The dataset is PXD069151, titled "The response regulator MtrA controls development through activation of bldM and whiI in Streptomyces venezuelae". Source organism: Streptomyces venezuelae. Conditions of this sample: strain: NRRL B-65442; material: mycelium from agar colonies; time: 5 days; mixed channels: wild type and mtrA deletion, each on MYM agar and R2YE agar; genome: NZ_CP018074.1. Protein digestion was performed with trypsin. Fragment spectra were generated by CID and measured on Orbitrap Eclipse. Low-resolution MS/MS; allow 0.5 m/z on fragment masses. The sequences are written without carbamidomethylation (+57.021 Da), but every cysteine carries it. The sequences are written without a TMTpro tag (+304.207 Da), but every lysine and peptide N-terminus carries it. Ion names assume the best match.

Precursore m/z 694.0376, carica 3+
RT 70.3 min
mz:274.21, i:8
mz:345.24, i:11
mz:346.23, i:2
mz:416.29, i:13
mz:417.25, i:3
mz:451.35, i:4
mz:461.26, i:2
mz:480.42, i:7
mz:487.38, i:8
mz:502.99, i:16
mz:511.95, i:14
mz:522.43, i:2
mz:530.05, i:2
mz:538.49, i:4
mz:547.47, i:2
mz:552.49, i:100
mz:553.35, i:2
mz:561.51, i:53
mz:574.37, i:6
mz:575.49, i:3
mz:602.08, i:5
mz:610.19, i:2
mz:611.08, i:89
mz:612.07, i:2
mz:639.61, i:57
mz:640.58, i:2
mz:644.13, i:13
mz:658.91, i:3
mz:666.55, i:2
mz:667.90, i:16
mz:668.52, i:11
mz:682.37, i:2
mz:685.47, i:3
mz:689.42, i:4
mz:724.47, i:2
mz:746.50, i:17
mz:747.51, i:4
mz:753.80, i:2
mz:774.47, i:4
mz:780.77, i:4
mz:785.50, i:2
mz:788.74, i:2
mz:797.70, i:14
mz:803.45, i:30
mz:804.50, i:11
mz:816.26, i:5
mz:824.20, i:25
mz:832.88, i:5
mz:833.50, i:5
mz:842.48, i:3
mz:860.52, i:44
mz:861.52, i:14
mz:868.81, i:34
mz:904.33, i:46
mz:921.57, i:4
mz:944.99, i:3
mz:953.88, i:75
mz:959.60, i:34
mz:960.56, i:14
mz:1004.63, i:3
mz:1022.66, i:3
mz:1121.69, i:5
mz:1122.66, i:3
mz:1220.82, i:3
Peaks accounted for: b9++ 611.08 | b18++ 953.88 | b10++ 639.61 | b8++ 561.51 | b17++ 904.33 | y10+ 860.52 | b16++ 868.81 | y11+ 959.60 | y9+ 803.45 | b15-H2O++ 824.20 | y8+ or a5+ 746.50 | b11++ 667.90 | b7++ 511.95 | b14++ 797.70 | y10+ isotope 861.52 | y11+ isotope 960.56 | y4+ 416.29 | y3+ 345.24 | y9+ isotope 804.50 | y2+ 274.21 | y5+ 487.38 | y11++ 480.42 | y6+ 574.37 | b8+ 1121.69 | y7+ 689.42 | b6+ 921.57 | b9+ 1220.82 | y4+ isotope 417.25 | b7-H2O+ 1004.63 | b11-H2O++ 658.91 | y10-H2O+ 842.48 | b8+ isotope 1122.66 | b7+ 1022.66 | y6+ isotope 575.49 | y15++ 682.37 | y12++ 530.05
Top hit: LDSPGFTVVGGGDSAAAVR
Estimated confidence: 0.99
Mods: only the fixed ones; Chemical formula: C84[13C]7H147N23[15N]2O30; Monoisotopic mass: 2079.0921 Da; Mass error: -0.6 ppm; Share of listed intensity explained: 76%; From protein: Phosphoglycerate kinase (pgk, A0A5P2D7H6); Organism: Streptomyces venezuelae; Neutral mass: 2079.091 Da; Peptide ends: one end was not made by the enzyme